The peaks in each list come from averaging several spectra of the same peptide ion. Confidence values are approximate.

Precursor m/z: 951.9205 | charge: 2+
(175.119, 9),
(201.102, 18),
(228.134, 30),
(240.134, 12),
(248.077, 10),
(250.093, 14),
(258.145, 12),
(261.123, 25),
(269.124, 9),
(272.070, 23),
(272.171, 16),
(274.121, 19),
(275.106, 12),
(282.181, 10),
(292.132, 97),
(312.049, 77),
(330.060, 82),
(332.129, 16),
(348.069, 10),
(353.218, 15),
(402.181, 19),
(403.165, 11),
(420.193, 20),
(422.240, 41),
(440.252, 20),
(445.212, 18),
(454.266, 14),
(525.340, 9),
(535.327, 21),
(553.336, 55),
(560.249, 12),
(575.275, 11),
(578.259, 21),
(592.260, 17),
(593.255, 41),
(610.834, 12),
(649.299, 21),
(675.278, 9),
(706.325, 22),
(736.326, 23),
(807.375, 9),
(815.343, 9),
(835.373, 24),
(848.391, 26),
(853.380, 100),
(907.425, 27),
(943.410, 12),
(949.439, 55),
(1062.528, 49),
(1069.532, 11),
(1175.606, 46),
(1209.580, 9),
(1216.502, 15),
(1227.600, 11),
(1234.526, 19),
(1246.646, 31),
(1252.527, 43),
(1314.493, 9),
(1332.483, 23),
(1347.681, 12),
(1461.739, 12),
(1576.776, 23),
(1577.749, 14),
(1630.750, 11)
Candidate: VASISLPTS(+79.97)C(+57.02)ASAGTQC(+57.02)L
Confidence: 35%
Alternative assignments: VASIS(+79.97)LPTSC(+57.02)ASAGTQC(+57.02)L, 25%; VASISLPT(+79.97)SC(+57.02)ASAGTQC(+57.02)L, 15%; VAS(+79.97)ISLPTSC(+57.02)ASAGTQC(+57.02)L, 10%
Positional isomers that this scan does not fully resolve.
Peak assignments for the first candidate:
b3-H2O: 240.134
b3: 258.145
y2-H2O: 274.121
y2: 292.132
b4-H2O: 353.218
y3-H2O: 402.181
y3-NH3: 403.165
y3: 420.193
b5-H2O: 440.252
b6-H2O: 553.336
y5-H2O: 560.249
y5: 578.259
y6: 649.299
y7: 736.326
y8: 807.375
parent-NH3 2+: 943.410
b11-H3PO4: 1069.532
b13-H3PO4: 1227.600
y12-H3PO4: 1234.526
y12-H2O: 1314.493
y12: 1332.483

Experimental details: The sample analysed here came from Escherichia coli. Peptide fragmentation: HCD.